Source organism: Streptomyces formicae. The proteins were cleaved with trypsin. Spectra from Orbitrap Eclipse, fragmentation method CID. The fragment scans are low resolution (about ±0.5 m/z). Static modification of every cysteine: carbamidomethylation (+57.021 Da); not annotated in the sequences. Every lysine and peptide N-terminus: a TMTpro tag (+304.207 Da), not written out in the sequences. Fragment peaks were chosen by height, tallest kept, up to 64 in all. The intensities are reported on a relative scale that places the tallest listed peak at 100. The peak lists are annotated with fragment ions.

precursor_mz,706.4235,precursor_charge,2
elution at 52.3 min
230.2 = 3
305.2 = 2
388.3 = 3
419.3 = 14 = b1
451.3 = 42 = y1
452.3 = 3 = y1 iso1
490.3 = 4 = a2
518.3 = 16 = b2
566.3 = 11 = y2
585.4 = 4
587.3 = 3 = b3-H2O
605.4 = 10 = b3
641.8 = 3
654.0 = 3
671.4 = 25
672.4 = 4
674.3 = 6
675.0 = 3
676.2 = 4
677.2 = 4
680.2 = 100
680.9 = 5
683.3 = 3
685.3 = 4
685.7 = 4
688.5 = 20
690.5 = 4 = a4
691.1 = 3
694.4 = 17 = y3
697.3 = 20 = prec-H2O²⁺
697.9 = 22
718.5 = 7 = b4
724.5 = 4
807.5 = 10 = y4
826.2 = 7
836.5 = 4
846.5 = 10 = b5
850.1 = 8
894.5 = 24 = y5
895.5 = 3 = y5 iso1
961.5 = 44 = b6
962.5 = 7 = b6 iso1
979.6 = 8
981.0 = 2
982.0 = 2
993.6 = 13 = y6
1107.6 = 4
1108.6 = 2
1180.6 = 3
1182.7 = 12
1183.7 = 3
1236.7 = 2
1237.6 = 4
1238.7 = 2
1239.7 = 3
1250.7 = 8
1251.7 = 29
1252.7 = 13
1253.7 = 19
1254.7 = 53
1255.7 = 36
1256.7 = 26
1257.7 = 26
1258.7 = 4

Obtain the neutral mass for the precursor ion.
Taking the proton mass 1.00728 off the m/z and then multiplying by 2 gives 1410.832 Da.

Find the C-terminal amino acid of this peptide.
K, that is, lysine.

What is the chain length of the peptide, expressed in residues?
A total of 7 residues.

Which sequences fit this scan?
NVSIQDK (99%)

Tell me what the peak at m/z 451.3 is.
The peak at m/z 451.3 is y1: the last residue (K), charge 1+.

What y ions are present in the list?
y1, y2, y3, y4, y5 and y6.

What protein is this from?
Succinate dehydrogenase flavoprotein subunit (J4032_04535, A0ABY3WM14), residues 490 to 496 (other genes whose proteins hold it: 1).